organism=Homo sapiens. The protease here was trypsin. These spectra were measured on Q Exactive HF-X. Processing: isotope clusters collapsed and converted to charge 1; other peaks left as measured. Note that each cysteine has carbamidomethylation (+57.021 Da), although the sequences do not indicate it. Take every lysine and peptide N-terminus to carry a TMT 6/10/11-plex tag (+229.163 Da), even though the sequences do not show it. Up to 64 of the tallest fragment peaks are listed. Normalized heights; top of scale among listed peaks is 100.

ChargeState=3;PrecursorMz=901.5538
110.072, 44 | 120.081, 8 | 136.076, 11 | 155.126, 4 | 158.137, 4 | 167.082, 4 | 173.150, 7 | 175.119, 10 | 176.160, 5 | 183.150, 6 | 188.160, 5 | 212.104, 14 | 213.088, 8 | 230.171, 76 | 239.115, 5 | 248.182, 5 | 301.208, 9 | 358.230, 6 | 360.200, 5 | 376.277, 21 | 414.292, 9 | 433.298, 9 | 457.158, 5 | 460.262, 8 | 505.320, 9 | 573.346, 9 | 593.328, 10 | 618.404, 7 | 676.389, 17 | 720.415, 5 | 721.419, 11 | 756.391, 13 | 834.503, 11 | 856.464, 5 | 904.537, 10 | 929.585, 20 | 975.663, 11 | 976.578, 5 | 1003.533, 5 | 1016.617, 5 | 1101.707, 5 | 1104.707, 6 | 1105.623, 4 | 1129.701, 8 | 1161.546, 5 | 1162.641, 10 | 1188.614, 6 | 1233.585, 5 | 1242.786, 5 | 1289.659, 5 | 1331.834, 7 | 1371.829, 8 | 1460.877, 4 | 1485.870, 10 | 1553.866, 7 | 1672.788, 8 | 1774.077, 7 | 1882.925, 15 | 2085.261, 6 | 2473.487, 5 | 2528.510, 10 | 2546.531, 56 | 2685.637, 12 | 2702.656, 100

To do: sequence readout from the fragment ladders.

The 3+ precursor ion, m/z 901.5538, has neutral mass 2701.640 Da.

y series, read from the C-terminus, beginning at water plus a proton (19.018):
y1 376.277: +357.259 = K(+229.16)
y2 505.320: +129.043 = E
y3 618.404: +113.084 = L/I
y4 975.663: +357.259 = K(+229.16)
y5 1104.707: +129.044 = E
y7 1331.834: +227.127 = a gap that may be A + R, or L/I + N, or Q + V (this step gives no order)
y8 1460.877: +129.043 = E
y(n) 1774.077: +313.200 = an unresolved gap
Subtract the last y ion from the whole peptide (MH+): 928.57 = an unresolved gap

b series, N-terminal end first, starting from the mass of a proton (1.007):
b1 358.230: +357.223 = Q with the terminal +229.16
b(n) 929.585: +571.355 = an unresolved gap
b(n) 1016.617: +87.032 = S
b(n) 1129.701: +113.084 = L/I
b(n) 1242.786: +113.085 = L/I
b(n) 1371.829: +129.043 = E
b(n) 1485.870: +114.041 = N
b(n) 2085.261: +599.391 = an unresolved gap
The last b ion falls 599.38 short of MH+ minus water, which corresponds to an unresolved gap

The complement of y 1104.707 lies 113.08 from b 1485.870: L/I

Combined: Q<571.355>SLLENLEKLEK. These steps give only the mass of each gap. Each L may be isoleucine.

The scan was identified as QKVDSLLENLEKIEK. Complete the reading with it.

K(tmt)VD weighs 571.353, for the gap of 571.355.
The whole peptide comes to 2701.640 Da, against 2701.640 measured.

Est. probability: 0.99
Explained peaks: 2702.66 (parent) | 230.17 (tag ion) | 376.28 (y1) | 929.59 (b4) | 975.66 (y4) | 1485.87 (b9) | 505.32 (y2) | 1371.83 (b8) | 1129.70 (b6) | 1331.83 (y7) | 1774.08 (y11) | 618.40 (y3) | 2085.26 (b12) | 1104.71 (y5) | 358.23 (b1) | 1101.71 (a6) | 1016.62 (b5) | 1242.79 (b7) | 1460.88 (y8)